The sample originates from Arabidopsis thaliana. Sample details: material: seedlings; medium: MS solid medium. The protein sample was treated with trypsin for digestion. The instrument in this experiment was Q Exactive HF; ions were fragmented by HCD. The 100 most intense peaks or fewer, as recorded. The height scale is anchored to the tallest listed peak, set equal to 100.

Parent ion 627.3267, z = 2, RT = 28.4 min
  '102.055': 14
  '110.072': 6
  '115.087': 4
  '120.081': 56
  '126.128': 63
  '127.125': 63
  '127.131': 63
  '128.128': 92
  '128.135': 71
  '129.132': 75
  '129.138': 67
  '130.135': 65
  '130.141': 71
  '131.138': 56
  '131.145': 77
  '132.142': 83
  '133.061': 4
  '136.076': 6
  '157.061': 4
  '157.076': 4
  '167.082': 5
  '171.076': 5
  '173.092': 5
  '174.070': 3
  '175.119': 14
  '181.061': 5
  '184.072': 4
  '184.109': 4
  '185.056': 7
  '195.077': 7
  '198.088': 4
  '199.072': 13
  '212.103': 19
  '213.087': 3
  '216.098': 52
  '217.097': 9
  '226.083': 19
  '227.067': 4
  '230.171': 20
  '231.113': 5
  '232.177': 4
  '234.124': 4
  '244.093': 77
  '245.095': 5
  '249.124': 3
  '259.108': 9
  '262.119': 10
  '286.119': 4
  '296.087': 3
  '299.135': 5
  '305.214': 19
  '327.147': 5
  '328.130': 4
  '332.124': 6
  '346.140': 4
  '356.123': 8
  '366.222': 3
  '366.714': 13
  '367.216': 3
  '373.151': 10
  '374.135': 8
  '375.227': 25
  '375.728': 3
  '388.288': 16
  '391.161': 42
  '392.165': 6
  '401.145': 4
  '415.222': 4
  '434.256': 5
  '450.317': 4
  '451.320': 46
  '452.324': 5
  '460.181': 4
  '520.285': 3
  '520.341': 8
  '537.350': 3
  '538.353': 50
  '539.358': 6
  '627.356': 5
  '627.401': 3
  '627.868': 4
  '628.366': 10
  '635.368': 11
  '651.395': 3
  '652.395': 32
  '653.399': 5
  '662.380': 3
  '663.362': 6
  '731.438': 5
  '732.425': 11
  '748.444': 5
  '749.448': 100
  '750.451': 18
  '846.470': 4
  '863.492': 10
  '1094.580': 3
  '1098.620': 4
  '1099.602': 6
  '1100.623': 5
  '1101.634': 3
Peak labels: [(451.320, "y(1)"), (538.353, "y(2)"), (652.395, "y(3)"), (749.448, "y(4)"), (375.227, "y(4)²⁺"), (863.492, "y(5)"), (244.093, "b(2)"), (391.161, "b(3)"), (520.341, "y(2)-H2O"), (635.368, "y(3)-NH3"), (731.438, "y(4)-H2O"), (732.425, "y(4)-NH3"), (366.222, "y(4)-H2O²⁺"), (366.714, "y(4)-NH3²⁺"), (846.470, "y(5)-NH3"), (226.083, "b(2)-H2O"), (227.067, "b(2)-NH3"), (373.151, "b(3)-H2O"), (374.135, "b(3)-NH3"), (216.098, "a(2)"), (184.109, "internal-NP-CO"), (212.103, "internal-NP"), (234.124, "internal-FN-CO"), (262.119, "internal-FN"), (299.135, "internal-PNS"), (102.055, "immonium E"), (120.081, "immonium F"), (305.214, "cleaved tag"), (126.128, "tag reporter"), (127.125, "tag reporter"), (127.131, "tag reporter"), (128.128, "tag reporter"), (128.135, "tag reporter"), (129.132, "tag reporter"), (129.138, "tag reporter"), (130.135, "tag reporter"), (130.141, "tag reporter"), (131.138, "tag reporter"), (131.145, "tag reporter"), (132.142, "tag reporter"), (245.095, "b(2) M+1"), (367.216, "y(4)-NH3²⁺ M+1"), (375.728, "y(4)²⁺ M+1"), (392.165, "b(3) M+1"), (452.324, "y(1) M+1"), (539.358, "y(2) M+1"), (653.399, "y(3) M+1"), (750.451, "y(4) M+1")]
Proposed peptides:
1. NEFNPNSK(tmtpro) [firm]
Modified residues: a TMTpro tag on K8
Molecular formula: C48[13C]7H85N13[15N]2O18
Precursor error: +1.3 ppm
Explained intensity: 84%
Cleavages seen: 6 of 7
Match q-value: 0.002
Residues whose order the peaks leave open: N1-E2